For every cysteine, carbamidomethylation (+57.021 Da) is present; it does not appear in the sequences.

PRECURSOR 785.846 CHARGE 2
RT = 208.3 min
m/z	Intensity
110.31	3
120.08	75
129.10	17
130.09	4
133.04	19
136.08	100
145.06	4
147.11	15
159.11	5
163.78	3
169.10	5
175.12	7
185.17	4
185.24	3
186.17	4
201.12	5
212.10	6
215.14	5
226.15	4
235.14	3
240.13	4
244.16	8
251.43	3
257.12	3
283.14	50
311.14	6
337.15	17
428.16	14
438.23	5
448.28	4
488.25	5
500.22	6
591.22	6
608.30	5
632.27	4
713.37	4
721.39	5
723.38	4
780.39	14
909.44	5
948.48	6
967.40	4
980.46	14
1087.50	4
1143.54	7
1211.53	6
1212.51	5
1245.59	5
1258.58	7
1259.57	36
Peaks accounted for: 147.11 is y1 +K, 438.23 is y4 +SGF, 780.39 is y8, 909.44 is y9 +E, 980.46 is y10 +A, 1143.54 is y11 +Y, 428.16 is b4, 591.22 is b5 +Y, 129.10 is y1-H2O, 130.09 is y1-NH3, 240.13 is a3, 145.06 is internal SG, 120.08 is F immonium, 133.04 is C(cam) immonium, 136.08 is Y immonium
Interpretation: [-17.0265]-QGVCYAEGGVESGFK
Confidence in the match: 99%
Molecular formula: C68H99N17O24S
Theoretical neutral mass: 1569.6770 Da
Share of listed intensity explained: 54%
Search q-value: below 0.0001
Protein: HP domain-containing protein (TRIADDRAFT_29352, B3S5C5)
Location: 109-123

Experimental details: The sample was obtained from Trichoplax sp. H2. Sample details: material: whole animals. The digestion used trypsin. Acquisition: HCD on Q Exactive.